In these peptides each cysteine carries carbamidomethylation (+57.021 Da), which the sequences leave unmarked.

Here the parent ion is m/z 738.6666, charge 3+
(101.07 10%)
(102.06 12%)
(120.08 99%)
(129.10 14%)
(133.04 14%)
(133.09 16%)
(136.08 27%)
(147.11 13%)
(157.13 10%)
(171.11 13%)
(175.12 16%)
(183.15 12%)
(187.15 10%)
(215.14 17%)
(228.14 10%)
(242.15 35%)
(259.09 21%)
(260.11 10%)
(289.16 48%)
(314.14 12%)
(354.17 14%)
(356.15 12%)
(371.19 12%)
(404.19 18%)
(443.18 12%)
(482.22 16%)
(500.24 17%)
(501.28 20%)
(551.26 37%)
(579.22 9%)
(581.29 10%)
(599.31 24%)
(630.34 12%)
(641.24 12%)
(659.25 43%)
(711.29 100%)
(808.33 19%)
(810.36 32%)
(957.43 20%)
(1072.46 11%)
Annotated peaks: 711.29 y6, 120.08 immonium F, 289.16 y3, 659.25 int. PTDETD, 551.26 y5, 242.15 int. LQ, 810.36 y7, 599.31 b5, 259.09 b2, 957.43 y8, 808.33 y14 2+, 404.19 y4, 500.24 b4, 482.22 b4-H2O, 175.12 y1, 133.04 immonium C(cam), 354.17 b3-H2O, 371.19 int. ELQ, 102.06 a1, 314.14 int. PTD, 443.18 int. PTDE, 356.15 y6 2+, 1072.46 y9, 581.29 b5-H2O, 101.07 immonium Q, 260.11 int. VC, 228.14 int. QV
First choice: EELQVPTDETDFVCFDGGR
Reliability: 99%
Mods: only the fixed ones
Molecular formula: C94H140N24O36S
Error: +8.9 ppm
Cleavages seen: 11 of 18
From protein: Transport and Golgi organization protein 1 homolog (MIA3, Q5JRA6)
Species: Homo sapiens
Measured neutral mass: 2212.978 Da
Order taken from the database: L3-Q4, P6-T10

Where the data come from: Species sampled: Homo sapiens. Experimental condition: method: Q Exactive, LC-MS/MS. The digesting enzyme was trypsin. Fragmentation mode: HCD.